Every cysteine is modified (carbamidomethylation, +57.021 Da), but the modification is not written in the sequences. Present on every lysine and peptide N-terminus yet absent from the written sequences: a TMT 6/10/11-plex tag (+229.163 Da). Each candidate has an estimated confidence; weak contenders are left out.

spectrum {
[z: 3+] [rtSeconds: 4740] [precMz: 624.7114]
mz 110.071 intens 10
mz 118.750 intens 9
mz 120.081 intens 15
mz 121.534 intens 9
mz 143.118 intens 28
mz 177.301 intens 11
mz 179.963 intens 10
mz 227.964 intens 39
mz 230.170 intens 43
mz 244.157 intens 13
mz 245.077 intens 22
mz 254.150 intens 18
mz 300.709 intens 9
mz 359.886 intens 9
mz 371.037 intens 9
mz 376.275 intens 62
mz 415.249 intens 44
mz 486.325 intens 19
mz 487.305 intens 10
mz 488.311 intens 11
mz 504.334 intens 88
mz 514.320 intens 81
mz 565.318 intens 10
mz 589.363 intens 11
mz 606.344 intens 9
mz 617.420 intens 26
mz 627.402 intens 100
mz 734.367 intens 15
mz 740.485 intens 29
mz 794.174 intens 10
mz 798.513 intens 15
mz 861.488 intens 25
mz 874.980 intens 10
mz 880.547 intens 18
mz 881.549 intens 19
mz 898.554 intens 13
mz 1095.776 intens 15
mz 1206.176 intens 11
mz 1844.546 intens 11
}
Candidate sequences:
* NAVILGTIDEIQK [very strong]
Modified residues: only the fixed ones; Elemental formula: C78[13C]8H148N18[15N]2O25; Mass error: -0.5 ppm; Bond coverage: 9 of 12; Source protein: DNA damage-binding protein 1 (pic, Q9XYZ5); Location: 696-708; Organism: Drosophila melanogaster; Measured neutral mass: 1871.112 Da
Peak labels: 376.275 = y1, 504.334 = y2, 617.420 = y3, 861.488 = y5, 415.249 = b2, 514.320 = b3, 627.402 = b4, 740.485 = b5, 898.554 = b7, 487.305 = y2-NH3, 244.157 = y2-NH3++, 880.547 = b7-H2O, 486.325 = a3, 245.077 = internal DE, 230.170 = cleaved tag, 881.549 = b7-H2O 13C

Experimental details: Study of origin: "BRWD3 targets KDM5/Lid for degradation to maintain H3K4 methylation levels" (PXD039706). The biological material was derived from Drosophila melanogaster. Digest: trypsin. Instrument used: Orbitrap Fusion. Fragmentation used: HCD.